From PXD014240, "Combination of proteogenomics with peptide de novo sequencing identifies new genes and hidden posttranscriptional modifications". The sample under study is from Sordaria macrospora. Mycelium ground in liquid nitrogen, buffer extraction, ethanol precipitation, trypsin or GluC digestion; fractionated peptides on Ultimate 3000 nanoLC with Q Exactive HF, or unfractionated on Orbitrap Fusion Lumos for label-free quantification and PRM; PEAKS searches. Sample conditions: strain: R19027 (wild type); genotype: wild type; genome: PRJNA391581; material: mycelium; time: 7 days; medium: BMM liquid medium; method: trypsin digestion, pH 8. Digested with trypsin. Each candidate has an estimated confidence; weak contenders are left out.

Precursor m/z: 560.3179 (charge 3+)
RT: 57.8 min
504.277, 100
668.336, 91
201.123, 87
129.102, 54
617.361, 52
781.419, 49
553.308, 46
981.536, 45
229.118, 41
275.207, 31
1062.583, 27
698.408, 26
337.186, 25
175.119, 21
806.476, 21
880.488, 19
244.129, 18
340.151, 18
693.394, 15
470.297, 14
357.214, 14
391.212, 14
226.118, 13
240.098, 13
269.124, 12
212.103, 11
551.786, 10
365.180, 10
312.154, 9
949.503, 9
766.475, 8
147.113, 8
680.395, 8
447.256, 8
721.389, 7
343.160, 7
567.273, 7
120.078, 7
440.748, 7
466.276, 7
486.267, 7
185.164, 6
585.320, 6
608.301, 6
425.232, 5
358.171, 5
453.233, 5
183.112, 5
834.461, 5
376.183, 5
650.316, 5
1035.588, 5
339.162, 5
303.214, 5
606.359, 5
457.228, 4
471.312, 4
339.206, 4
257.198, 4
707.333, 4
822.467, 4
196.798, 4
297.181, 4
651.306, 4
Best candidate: DLLDKIPD[-18.0106]GLIGGDKK
Probability correct: 85%
Could also be: other (15%)
PTMs: dehydration on D8
Monoisotopic mass: 1677.9301 Da
Precursor error: +1.0 ppm
Share of listed intensity explained: 53%
Bonds covered: 10 of 15
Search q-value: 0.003
Protein match: Uncharacterized protein (SMACR_02856, A0A8S8ZPR3)
Neutral mass: 1677.932 Da
Residues whose order the peaks leave open: D1-L2, L3-D4, P7-G9, G13-D14
Annotation:
504.28	y5
201.12	a2
129.10	y1-18
617.36	y6
981.54	y10
229.12	b2
275.21	y2
1062.58	b10
698.41	b6
244.13	y5-17(2+)
470.30	int LLDK
357.21	y7-17(2+)
365.18	int IPD[-18.0106]G
949.50	b9
147.11	y1
680.40	b6-18
447.26	y4
343.16	int IGGD
486.27	y5-18
585.32	b5
358.17	int GGDK
457.23	b4
257.20	y2-18